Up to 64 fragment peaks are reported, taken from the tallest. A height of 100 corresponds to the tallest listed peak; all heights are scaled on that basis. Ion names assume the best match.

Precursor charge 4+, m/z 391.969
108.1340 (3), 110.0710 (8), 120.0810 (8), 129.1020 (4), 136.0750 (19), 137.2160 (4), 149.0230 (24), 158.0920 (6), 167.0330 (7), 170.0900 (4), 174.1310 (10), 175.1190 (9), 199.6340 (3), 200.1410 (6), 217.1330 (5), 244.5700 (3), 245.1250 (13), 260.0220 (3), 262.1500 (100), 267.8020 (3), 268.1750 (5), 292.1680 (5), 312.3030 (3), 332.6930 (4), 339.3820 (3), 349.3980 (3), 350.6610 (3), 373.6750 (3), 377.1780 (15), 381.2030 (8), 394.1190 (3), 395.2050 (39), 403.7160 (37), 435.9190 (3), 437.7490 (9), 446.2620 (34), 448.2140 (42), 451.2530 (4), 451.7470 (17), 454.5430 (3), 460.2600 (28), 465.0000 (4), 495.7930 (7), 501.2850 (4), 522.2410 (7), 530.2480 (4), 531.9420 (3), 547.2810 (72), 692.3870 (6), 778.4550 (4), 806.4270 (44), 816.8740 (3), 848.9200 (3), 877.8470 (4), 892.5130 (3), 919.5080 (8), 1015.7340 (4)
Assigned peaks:
mz,ion
175.1190,y1
262.1500,y2
377.1780,y3
448.2140,y4
547.2810,y5
692.3870,b5
806.4270,b6
403.7160,b6++
919.5080,b7
460.2600,b7++
158.0920,y1-NH3
245.1250,y2-NH3
268.1750,b2-NH3
395.2050,b6-NH3++
451.2530,b7-H2O++
451.7470,b7-NH3++
501.2850,b8-NH3++
120.0810,F immonium
136.0750,Y immonium
Proposed sequence: KRPFYNIVVADSR - 99%
Modified residues: none; Theoretical neutral mass: 1563.8522 Da; Matched intensity: 69%; Bonds covered: 8 of 12; Precursor neutral mass: 1563.847 Da

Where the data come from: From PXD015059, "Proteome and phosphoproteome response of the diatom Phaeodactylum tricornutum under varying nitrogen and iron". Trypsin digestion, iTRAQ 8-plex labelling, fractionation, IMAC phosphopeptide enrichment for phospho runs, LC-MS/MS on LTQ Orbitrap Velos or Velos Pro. Experimental condition: organism: Phaeodactylum tricornutum; material: cells. Protein cleavage by trypsin. The peptides were measured on LTQ Orbitrap Velos.